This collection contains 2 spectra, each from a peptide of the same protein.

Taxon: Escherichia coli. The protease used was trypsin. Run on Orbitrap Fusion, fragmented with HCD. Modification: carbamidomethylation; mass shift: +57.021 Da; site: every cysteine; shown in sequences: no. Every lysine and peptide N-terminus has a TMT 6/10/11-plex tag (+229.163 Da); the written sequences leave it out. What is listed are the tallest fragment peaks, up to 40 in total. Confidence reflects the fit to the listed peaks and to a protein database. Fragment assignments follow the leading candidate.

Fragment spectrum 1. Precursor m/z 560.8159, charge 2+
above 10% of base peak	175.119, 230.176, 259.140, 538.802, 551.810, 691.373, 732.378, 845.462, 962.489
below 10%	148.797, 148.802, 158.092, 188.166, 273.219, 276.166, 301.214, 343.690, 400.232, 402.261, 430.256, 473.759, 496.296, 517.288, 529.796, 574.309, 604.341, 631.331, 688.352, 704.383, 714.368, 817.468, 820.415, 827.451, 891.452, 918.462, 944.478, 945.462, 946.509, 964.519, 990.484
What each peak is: b6+ (732.38), y1+ (175.12), parent-H2O++ (551.81), b7+ (845.46), y7+ (691.37), y2-NH3+ (259.14), y8+ (820.42), b5+ (631.33), b2+ (430.26), b1+ (301.21), a6+ (704.38), b6-H2O+ (714.37), b8+ (946.51), a1+ (273.22), y1-NH3+ (158.09), a7+ (817.47), y6+ (604.34), a2+ (402.26), b4+ (574.31), b3+ (517.29), b7-H2O+ (827.45), y2+ (276.17)
Call: AESGGTITR [0.99]

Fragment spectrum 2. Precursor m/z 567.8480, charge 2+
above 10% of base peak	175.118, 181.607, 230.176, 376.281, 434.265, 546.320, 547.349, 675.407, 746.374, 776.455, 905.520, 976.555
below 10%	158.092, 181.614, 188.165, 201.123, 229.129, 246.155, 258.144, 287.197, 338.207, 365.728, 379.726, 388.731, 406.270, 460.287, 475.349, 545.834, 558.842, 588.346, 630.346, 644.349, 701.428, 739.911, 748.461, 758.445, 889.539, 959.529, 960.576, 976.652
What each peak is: b5+ (776.46), y1+ (175.12), b4+ (675.41), b3+ (547.35), b2+ (434.27), b6+ (889.54), parent-H2O++ (558.84), y2-NH3+ (229.13), b5-H2O+ (758.45), y1-NH3+ (158.09), y6+ (701.43), b7+ (960.58), a2+ (406.27), b1+ (287.20), y5+ (588.35), y2+ (246.16), y4+ (460.29), a5+ (748.46)
Call: GFLQTLAR [0.99]

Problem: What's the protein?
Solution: Valine--tRNA ligase (valS, Q8XCB3).

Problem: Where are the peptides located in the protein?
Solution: AESGGTITR (119-127), GFLQTLAR (842-849).

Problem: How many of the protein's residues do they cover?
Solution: covered=17; length=951 residues; coverage=2%